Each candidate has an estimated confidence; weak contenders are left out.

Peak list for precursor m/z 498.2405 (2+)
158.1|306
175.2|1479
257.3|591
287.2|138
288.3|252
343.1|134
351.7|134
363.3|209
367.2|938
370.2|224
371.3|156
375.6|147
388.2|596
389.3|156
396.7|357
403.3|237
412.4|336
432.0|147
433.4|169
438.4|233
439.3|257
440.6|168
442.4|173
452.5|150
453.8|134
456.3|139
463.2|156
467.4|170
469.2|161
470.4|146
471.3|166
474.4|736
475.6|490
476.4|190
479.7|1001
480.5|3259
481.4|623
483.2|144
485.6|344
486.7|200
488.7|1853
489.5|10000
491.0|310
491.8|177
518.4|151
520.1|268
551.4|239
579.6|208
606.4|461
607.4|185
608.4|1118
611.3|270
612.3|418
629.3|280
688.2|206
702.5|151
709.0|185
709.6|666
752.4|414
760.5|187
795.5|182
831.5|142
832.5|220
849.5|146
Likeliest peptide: DGNTGAIGYK
Assignment confidence: 0.99
Calculated monoisotopic mass: 994.4720 Da
Error: -5.5 ppm
Backbone bonds with an ion: 5 of 9
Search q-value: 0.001
Stretches of unproven order: D1-G2, N3-T4, G8-K10
Peak annotations: y3 (367.2), b4-H2O (370.2), b4 (388.2), b4 M+1 (389.3), y8^2 (412.4), y4 (480.5), y4 M+1 (481.4), prec-H2O^2 (489.5), y5 (551.4), y6 (608.4), b7-H2O (611.3), b7-NH3 (612.3), b7 (629.3), b9-NH3 (832.5)

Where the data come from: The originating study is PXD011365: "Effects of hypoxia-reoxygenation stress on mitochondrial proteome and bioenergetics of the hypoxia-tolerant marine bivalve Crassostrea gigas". Sample source (organism): Magallana gigas. Protease: trypsin. The peptide ions were fragmented by CID. Low-resolution MS/MS; allow 0.5 m/z on fragment masses.